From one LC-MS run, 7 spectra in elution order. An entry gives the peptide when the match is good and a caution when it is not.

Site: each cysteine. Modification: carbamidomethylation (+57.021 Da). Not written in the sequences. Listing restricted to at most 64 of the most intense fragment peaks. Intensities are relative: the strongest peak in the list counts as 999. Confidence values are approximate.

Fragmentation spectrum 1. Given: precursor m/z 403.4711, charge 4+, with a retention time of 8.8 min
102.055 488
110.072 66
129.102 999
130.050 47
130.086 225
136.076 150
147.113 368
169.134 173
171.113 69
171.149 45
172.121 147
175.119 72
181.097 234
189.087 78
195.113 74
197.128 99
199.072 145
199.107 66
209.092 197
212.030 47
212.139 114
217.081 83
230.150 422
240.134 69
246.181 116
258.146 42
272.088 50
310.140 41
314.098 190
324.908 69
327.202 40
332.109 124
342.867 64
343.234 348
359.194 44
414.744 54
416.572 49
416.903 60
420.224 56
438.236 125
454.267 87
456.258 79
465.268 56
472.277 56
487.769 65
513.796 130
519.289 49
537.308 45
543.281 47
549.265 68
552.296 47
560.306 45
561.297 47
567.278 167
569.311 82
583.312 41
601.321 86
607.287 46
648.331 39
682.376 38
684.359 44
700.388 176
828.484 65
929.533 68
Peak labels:
y1+ +K	147.113
y2+ +V	246.181
y3+ +P	343.234
y3++	172.121
y4+ +E	472.277
y5+ +E	601.321
y6+ +V	700.388
y7+ +K	828.484
y7++	414.744
y8+ +T	929.533
y8++	465.268
y9++ +P	513.796
y9+++	342.867
y1-H2O+	129.102
y1-NH3+	130.086
y4-H2O+	454.267
y5-H2O+	583.312
y6-H2O+	682.376
y10-H2O++	569.311
b2-H2O+	209.092
b3-H2O+	310.140
b4-H2O+	438.236
b5-H2O+	567.278
b10-H2O++	561.297
a1+	102.055
a2+	199.107
int. PV-CO	169.134
int. PV	197.128
int. TK-H2O	212.139
int. TK	230.150
int. KE-H2O	240.134
int. KE	258.146
int. PTK	327.202
int. TKE	359.194
int. PTKVEE	684.359
Assignment: EPTKEPTKVEEPVK
ID confidence: 0.99

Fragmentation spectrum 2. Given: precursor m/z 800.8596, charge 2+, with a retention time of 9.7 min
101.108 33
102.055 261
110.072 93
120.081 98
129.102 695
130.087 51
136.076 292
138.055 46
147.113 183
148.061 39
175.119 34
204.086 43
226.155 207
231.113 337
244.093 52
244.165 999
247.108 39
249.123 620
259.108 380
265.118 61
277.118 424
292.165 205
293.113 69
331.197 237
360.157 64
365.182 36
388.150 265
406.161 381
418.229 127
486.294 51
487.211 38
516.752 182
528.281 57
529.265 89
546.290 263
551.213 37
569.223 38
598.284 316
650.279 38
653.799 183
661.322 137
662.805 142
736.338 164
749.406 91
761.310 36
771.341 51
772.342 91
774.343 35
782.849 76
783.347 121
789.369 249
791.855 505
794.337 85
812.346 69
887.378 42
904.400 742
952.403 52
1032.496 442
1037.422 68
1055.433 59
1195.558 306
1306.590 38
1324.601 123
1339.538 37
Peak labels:
y1+ +K	147.113
y2+ +P	244.165
y3+ +S	331.197
y4+ +S	418.229
y5+ +Q	546.290
y7+ +QD	789.369
y8+ +D	904.400
y9+ +K	1032.496
y9++	516.752
y10+ +Y	1195.558
y10++	598.284
y11+ +E	1324.601
y11++	662.805
y12++ +F	736.338
b2+ +EF	277.118
b3+ +E	406.161
b4+ +Y	569.223
b6+ +KD	812.346
b8+ +QD	1055.433
y1-H2O+	129.102
y1-NH3+	130.087
y2-H2O+	226.155
y5-H2O+	528.281
y5-NH3+	529.265
y7-NH3+	772.342
y8-NH3+	887.378
y11-H2O+	1306.590
y11-H2O++	653.799
b2-H2O+	259.108
b3-H2O+	388.150
b4-H2O+	551.213
b6-H2O+	794.337
b8-H2O+	1037.422
b11-H2O+	1339.538
a1+	102.055
a2+	249.123
precursor-H2O++	791.855
int. DQ	244.093
int. EY-CO	265.118
int. YK	292.165
int. EY	293.113
int. KDQD	487.211
K immonium	101.108
F immonium	120.081
Y immonium	136.076
Assignment: EFEYKDQDQSSPK
ID confidence: 0.99

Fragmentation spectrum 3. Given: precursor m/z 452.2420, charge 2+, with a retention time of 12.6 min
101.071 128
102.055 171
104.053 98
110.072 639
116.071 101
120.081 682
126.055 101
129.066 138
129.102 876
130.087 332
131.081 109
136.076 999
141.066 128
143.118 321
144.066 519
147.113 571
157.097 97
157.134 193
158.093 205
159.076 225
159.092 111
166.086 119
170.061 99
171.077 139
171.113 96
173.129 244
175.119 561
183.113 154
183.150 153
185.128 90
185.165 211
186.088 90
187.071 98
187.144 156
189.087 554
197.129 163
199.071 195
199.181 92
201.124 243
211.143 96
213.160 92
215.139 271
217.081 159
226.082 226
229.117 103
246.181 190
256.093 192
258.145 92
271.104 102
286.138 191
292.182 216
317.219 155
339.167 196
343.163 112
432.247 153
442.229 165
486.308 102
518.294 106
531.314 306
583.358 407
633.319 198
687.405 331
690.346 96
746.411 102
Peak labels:
y1+ +K	147.113
y2+ +V	246.181
y3+ +A	317.219
y4+ +D	432.247
y5+ +V	531.314
y7+ +GV	687.405
b2+ +DT	217.081
y1-H2O+	129.102
y1-NH3+	130.087
b2-H2O+	199.071
b3-H2O+	256.093
a2+	189.087
int. TGV	258.145
int. VDA	286.138
Assignment: DTGVVDAVK
ID confidence: 0.99

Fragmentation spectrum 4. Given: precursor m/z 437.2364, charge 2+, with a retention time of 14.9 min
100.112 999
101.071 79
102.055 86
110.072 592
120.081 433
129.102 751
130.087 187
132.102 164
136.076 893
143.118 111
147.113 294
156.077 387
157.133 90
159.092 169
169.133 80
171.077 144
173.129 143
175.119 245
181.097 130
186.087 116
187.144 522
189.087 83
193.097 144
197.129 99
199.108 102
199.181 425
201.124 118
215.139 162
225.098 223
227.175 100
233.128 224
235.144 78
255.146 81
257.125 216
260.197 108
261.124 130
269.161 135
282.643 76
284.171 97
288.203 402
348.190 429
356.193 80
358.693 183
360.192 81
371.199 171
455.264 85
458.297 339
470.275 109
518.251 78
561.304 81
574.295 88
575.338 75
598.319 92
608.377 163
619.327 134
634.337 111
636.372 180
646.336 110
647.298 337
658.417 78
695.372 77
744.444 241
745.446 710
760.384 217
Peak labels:
y1+ +R	175.119
y2+ +L	288.203
y4+ +DD	518.251
y5+ +E	647.298
y6+ +L	760.384
b2+ +IL	227.175
a2+	199.181
E immonium	102.055
Assignment: ILEDDLR
ID confidence: 0.45
Competing matches: LLEDDLR (0.45)
The sequence fits with Ile and with Leu.

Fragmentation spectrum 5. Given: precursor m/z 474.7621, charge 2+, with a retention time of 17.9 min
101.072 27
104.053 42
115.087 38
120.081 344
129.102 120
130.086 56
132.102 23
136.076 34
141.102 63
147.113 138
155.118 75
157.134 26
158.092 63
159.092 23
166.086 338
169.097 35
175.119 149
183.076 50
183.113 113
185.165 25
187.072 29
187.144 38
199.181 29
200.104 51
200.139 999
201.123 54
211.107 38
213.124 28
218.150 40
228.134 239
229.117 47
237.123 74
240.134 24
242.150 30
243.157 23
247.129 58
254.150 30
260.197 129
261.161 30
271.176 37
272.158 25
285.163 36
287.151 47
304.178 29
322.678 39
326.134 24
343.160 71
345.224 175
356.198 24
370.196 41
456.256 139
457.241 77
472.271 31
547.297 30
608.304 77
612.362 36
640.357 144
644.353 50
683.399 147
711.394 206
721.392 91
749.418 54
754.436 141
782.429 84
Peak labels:
y1+ +K	147.113
y2+ +A	218.150
y5+ +FNE	608.304
y6+ +L	721.392
b2+ +NL	228.134
y1-H2O+	129.102
y1-NH3+	130.086
y2-NH3+	201.123
b2-NH3+	211.107
a2+	200.139
F immonium	120.081
Assignment: NLLFNEAK
ID confidence: 0.98

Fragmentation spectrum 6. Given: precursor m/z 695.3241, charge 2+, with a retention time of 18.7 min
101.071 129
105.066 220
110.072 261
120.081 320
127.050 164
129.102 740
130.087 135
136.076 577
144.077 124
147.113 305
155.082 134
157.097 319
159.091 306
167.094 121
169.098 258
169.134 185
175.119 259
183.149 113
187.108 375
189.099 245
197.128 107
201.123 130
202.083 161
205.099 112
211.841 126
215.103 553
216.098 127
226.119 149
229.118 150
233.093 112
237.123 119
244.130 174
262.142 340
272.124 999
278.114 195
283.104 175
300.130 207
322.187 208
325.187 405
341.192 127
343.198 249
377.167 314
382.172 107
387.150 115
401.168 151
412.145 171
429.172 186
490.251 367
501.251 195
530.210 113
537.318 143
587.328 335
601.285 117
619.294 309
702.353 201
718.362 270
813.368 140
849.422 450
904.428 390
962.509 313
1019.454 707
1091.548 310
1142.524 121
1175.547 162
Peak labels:
y1+ +K	147.113
y2+ +D	262.142
y3+ +D	377.167
y4+ +L	490.251
y5+ +E	619.294
y6+ +V	718.362
y8+ +GE	904.428
y9+ +D	1019.454
y11+ +GV	1175.547
b2+ +VD	215.103
b3+ +G	272.124
y1-H2O+	129.102
y1-NH3+	130.087
y5-H2O+	601.285
a2+	187.108
a3+	244.130
int. DGVD	387.150
int. VDGE	401.168
Assignment: VDGVDGEVELDDK
ID confidence: 0.99

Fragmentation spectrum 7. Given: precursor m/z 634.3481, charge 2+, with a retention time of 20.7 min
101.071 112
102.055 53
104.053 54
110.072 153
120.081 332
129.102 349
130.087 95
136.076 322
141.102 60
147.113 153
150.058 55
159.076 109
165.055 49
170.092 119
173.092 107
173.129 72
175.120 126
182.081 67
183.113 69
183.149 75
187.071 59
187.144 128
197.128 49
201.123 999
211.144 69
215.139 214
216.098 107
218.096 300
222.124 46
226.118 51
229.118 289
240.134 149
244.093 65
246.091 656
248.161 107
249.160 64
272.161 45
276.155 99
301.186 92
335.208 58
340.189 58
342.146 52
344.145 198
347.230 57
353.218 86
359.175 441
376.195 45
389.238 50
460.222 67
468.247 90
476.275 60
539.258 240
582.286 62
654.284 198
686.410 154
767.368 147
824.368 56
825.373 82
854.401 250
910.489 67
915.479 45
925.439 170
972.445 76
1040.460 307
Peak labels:
y1+ +K	147.113
y2+ +T	248.161
y3+ +V	347.230
y4+ +E	476.275
y6+ +PI	686.410
y8+ +DN	915.479
b2+ +(pyro)-QK	240.134
b3+ +L	353.218
b4+ +D	468.247
b5+ +N	582.286
y1-H2O+	129.102
y1-NH3+	130.087
b2-H2O+	222.124
b3-H2O+	335.208
Q immonium	101.071
E immonium	102.055
Assignment: (pyro)-QKLDNPIEVTK
ID confidence: 0.90
Looks chimeric with: DIDASLDYNSR, charge 2, m/z 634.79; its peaks: y1+ 175.120, b2+ 229.118, b3+ 344.145, y3+ 376.195, y4+ 539.258, y5+ 654.284, y6+ 767.368, y7+ 854.401, y8+ 925.439, y9+ 1040.460

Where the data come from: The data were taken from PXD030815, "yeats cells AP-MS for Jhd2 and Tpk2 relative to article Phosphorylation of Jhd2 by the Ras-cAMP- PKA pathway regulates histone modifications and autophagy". The sample analysed here came from Saccharomyces cerevisiae. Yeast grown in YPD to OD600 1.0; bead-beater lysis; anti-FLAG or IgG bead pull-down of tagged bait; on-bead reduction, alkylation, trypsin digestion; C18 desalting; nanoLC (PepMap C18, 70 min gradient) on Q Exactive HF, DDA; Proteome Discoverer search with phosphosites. Sample conditions: material: affinity-purified protein complexes from cell lysate; medium: YPD rich medium; time: grown to OD600 1.0; extract: anti-FLAG or IgG bead affinity purification, on-bead trypsin digest. The proteins were cleaved with trypsin. Run on Q Exactive HF, fragmented with HCD.